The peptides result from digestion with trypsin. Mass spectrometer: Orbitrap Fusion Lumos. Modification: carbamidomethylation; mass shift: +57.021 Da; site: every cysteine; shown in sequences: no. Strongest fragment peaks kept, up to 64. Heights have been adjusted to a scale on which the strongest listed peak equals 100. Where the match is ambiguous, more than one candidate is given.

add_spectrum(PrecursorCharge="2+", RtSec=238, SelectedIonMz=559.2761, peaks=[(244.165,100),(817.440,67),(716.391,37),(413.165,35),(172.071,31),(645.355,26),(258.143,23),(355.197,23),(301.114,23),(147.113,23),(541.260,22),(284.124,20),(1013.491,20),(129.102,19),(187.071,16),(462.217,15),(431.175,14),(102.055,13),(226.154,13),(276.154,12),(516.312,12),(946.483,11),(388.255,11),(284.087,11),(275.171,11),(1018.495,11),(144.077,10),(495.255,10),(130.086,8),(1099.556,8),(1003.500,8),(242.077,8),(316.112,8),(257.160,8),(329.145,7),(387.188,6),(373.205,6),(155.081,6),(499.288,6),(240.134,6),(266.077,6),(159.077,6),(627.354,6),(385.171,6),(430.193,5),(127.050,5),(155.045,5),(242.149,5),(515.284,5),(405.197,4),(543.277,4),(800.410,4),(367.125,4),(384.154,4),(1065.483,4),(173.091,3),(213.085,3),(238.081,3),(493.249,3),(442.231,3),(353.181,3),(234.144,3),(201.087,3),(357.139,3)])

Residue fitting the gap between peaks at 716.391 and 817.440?
The step is 101.049; threonine (T) has residue mass 101.048 and matches it.

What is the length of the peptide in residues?
10 residues in total.

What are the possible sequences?
* NGETAEQLQK (confidence 99%)

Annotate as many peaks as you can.
817.440: y7
716.391: y6
172.071: b2
645.355: y5
258.143: y2-NH3
301.114: b3
147.113: y1
129.102: y1-H2O
187.071: int(GE)
431.175: int(ETAE)
102.055: imm(E)
516.312: y4
946.483: y8
388.255: y3
284.087: b3-NH3
275.171: y2
144.077: a2
130.086: y1-NH3
1003.500: y9
257.160: y2-H2O
329.145: int(AEQ)
155.081: int(TA-H2O)
499.288: y4-NH3
159.077: int(GE-CO)
430.193: int(TAEQ)
155.045: b2-NH3
242.149: int(QL)
800.410: y7-NH3
384.154: b4-H2O
173.091: int(TA)
493.249: y9-H2O^2
442.231: int(AEQL)
201.087: int(AE)

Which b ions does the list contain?
b2 and b3.

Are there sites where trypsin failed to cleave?
Zero missed sites.

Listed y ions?
y1, y2, y3, y4, y5, y6, y7, y8 and y9.

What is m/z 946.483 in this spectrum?
The m/z 946.483 peak is y8, meaning the last 8 residues (ETAEQLQK), charge 1+.